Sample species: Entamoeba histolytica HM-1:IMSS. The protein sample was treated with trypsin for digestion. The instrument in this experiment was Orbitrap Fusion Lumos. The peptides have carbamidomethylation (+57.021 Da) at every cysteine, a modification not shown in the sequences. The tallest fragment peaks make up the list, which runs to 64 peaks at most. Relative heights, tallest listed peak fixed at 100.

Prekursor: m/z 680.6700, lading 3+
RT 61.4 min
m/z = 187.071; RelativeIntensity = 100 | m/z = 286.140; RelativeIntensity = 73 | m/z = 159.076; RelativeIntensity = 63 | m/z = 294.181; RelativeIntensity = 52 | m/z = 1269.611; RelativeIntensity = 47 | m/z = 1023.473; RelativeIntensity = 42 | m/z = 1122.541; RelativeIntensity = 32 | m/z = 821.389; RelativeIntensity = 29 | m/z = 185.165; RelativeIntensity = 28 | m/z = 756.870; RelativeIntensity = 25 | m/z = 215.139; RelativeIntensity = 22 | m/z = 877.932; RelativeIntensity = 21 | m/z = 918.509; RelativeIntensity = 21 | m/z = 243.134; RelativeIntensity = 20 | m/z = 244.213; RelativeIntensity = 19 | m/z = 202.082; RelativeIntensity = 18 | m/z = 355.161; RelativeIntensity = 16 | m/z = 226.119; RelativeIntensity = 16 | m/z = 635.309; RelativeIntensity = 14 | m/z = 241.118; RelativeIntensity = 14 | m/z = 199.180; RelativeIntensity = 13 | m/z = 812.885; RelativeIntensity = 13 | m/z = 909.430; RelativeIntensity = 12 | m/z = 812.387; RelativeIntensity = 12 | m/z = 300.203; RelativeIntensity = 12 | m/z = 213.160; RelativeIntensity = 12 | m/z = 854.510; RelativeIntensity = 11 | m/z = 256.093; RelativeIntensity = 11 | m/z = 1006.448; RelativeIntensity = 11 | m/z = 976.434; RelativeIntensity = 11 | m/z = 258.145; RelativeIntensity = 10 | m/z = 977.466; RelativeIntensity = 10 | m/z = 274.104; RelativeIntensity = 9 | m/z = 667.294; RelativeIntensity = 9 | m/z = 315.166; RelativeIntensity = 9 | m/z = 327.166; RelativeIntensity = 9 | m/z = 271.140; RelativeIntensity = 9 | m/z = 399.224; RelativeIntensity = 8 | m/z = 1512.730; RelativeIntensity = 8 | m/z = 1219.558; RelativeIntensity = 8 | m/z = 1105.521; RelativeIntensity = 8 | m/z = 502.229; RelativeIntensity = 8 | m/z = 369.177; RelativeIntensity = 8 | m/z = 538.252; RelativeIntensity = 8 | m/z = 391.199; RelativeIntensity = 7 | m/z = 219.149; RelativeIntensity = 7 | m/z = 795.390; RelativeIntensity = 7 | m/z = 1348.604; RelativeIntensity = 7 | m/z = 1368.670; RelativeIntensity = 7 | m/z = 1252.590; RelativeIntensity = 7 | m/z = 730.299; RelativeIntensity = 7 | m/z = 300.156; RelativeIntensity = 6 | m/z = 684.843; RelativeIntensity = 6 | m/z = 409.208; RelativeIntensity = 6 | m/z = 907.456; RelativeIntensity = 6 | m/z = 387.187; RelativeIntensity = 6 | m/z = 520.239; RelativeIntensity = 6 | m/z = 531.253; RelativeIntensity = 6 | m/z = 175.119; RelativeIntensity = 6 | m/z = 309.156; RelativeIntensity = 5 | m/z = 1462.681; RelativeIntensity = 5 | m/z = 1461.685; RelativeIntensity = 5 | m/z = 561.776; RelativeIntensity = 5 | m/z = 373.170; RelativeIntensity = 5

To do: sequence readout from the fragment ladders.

Taking the precursor at m/z 680.6700 with its charge of 3+, we get a neutral mass of 2038.988 Da.

Take water plus a proton (19.018) as the start and read the y series from the C-terminus:
y2 294.181: +275.163 = a gap that may be F + K (this step gives no order)
y3 409.208: +115.027 = D
y4 538.252: +129.044 = E
y5 667.294: +129.042 = E
y6 795.390: +128.096 = K
y7 909.430: +114.040 = N
y8 1023.473: +114.043 = N
y9 1122.541: +99.068 = V
y10 1269.611: +147.070 = F
y11 1368.670: +99.059 = V
y13 1512.730: +144.060 = a gap that may be G + S (this step gives no order)
MH+ exceeds the last y ion by 527.27, corresponding to a gap, not read here

b ions: N-terminus first, starting mass one proton (1.007):
b ion 187.071: +186.064 = a gap that may be W, or A + D, or E + G (this step gives no order)
b ion 286.140: +99.069 = V
b ion 399.224: +113.084 = L/I

Given the precursor mass, the b ion at 399.224 and the y ion at 1512.730 break bonds that are 129.05 apart: E

Result: <gap 186.064>VLE<gap 144.060>VFVNNKEED<gap 275.163>, incomplete where a mass is shown. Mass does not tell L from I, so L stands for either.

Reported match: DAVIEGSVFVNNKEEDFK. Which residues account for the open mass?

186.064: DA, 186.064 by calculation
144.060: GS, 144.053 by calculation
275.163: FK, 275.163 by calculation
Peptide mass: 2038.985 Da (calculated).

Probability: 0.99
Ion assignments: 159.076 is a2; 185.165 is internal VI-CO; 187.071 is b2; 213.160 is internal VI; 215.139 is internal IE-CO; 243.134 is internal IE; 256.093 is internal EGS-H2O; 258.145 is a3; 274.104 is internal EGS; 286.140 is b3; 294.181 is y2; 300.156 is internal IEG; 369.177 is internal KEE-H2O; 373.170 is internal EGSV; 387.187 is internal KEE; 391.199 is y3-H2O; 399.224 is b4; 409.208 is y3; 520.239 is y4-H2O; 538.252 is y4; 561.776 is y9²⁺; 635.309 is y10²⁺; 667.294 is y5; 684.843 is y11²⁺; 756.870 is y13²⁺; 795.390 is y6; 812.387 is y14-H2O²⁺; 812.885 is y14-NH3²⁺; 821.389 is y14²⁺; 877.932 is y15²⁺; 909.430 is y7; 1006.448 is y8-NH3; 1023.473 is y8; 1105.521 is y9-NH3; 1122.541 is y9; 1252.590 is y10-NH3; 1269.611 is y10; 1368.670 is y11; 1512.730 is y13